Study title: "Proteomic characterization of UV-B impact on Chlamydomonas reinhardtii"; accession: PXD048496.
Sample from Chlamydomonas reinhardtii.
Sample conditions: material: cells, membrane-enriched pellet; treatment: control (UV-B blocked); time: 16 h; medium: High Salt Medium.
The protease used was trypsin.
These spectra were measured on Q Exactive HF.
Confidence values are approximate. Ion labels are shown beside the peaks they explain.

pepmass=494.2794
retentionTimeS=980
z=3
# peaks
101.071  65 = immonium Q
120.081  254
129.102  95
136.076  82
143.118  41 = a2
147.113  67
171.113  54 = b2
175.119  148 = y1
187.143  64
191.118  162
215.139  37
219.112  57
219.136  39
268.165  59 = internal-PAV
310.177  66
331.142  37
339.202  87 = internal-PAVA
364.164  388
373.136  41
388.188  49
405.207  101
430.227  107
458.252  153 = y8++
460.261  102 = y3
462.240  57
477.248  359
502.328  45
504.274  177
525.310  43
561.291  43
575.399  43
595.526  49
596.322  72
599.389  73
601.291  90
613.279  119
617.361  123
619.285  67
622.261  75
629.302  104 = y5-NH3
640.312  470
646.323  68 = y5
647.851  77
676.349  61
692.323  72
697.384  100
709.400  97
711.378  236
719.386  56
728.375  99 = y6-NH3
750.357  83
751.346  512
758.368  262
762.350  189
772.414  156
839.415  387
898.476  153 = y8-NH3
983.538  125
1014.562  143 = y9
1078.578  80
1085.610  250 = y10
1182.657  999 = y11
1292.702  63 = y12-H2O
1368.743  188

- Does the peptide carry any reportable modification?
  Modifications to report: none.

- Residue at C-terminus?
  Arginine (R).

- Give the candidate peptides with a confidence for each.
  LGQPAVAVVADRER
Conf.: almost certain, 99%
Alternatives: none

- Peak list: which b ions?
  b2.

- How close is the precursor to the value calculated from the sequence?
  m/z calculated: 494.2792. Resulting error: +0.4 ppm.

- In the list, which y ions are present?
  y1, y3, y5, y8, y9, y10 and y11.